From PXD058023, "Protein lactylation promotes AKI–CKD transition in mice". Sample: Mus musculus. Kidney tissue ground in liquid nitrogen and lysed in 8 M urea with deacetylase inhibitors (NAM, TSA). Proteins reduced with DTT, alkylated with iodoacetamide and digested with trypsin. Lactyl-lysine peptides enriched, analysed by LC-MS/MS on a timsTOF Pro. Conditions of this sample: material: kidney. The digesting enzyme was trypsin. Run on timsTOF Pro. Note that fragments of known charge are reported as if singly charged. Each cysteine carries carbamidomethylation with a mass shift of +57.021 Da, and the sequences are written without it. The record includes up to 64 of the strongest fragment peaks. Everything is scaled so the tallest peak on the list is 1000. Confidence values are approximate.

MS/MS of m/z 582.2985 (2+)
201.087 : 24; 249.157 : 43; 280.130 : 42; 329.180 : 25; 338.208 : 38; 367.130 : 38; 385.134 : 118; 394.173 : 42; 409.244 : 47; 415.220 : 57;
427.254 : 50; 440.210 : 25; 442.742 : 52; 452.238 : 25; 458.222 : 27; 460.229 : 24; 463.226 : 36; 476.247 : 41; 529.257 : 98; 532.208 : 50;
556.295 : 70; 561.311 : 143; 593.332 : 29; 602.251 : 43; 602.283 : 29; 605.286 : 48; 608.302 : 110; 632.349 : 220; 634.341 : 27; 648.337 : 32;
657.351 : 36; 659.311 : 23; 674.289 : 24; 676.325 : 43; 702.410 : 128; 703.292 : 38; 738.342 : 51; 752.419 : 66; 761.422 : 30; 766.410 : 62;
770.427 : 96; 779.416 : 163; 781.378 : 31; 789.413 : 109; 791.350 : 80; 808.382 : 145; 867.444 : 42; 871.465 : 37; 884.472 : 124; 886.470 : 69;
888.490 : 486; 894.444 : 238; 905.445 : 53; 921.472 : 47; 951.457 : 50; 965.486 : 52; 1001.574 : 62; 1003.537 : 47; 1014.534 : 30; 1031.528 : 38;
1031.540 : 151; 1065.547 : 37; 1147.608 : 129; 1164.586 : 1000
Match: EILAEK[+86.0368]NFN
Confidence: 90%
Mods: hydroxyisobutyrylation on K6
Chemical formula: C52H82N12O18
Monoisotopic mass: 1162.5870 Da
Intensity explained: 25%
Bonds covered: 7 of 8
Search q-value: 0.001
Termini: one end was not made by the enzyme
Residues the ladder does not order: E1-I2
Peak labels:
280.130	y2
338.208	b3-H2O
394.173	y3
409.244	b4-H2O
415.220	internal-AEK[+86.0368]
427.254	b4
442.742	b7²⁺
452.238	y7-H2O²⁺
458.222	internal-EK[+86.0368]N
476.247	internal-K[+86.0368]NF
556.295	b5
608.302	y4
752.419	b6-H2O
770.427	b6
791.350	y6-NH3
808.382	y6
867.444	b7-NH3
884.472	b7
921.472	y7
1031.540	b8